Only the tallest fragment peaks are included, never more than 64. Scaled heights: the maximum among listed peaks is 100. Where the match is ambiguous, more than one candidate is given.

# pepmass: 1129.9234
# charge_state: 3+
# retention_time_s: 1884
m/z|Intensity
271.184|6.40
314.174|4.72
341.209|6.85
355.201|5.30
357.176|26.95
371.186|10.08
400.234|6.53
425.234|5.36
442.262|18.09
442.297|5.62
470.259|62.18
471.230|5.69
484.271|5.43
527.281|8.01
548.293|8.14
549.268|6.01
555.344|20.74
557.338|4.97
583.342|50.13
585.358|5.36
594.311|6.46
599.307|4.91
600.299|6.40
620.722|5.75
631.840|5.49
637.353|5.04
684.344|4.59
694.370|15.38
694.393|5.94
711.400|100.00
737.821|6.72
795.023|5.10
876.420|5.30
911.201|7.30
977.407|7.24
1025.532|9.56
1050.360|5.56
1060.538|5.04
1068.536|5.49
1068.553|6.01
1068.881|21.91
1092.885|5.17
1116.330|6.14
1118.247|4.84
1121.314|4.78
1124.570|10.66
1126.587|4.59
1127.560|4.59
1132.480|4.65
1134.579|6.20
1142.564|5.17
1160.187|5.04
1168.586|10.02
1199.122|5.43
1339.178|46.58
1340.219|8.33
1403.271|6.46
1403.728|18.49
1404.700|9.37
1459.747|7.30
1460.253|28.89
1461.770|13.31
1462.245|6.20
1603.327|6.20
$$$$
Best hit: IAEGVLQPMIVSAMLENESIQGLSGVKPTGYR
Est. probability: 60%
Competing matches: none of these (40%)
Observed mass: 3386.748 Da
Fragment annotation:
b_3: 314.174
internal LEN: 357.176
b_4: 371.186
a_5: 442.262
b_5: 470.259
a_6: 555.344
b_6: 583.342
y_12²⁺: 631.840
b_7-NH3: 694.370
b_7: 711.400
y_29³⁺: 1025.532
y_22²⁺: 1168.586
y_25²⁺: 1339.178
y_27²⁺: 1459.747

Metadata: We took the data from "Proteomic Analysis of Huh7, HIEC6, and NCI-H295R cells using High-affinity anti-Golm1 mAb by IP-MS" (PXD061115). Sample organism: Homo sapiens. The proteins had been digested by trypsin. Instrument: Bruker Daltonics timsTOF series.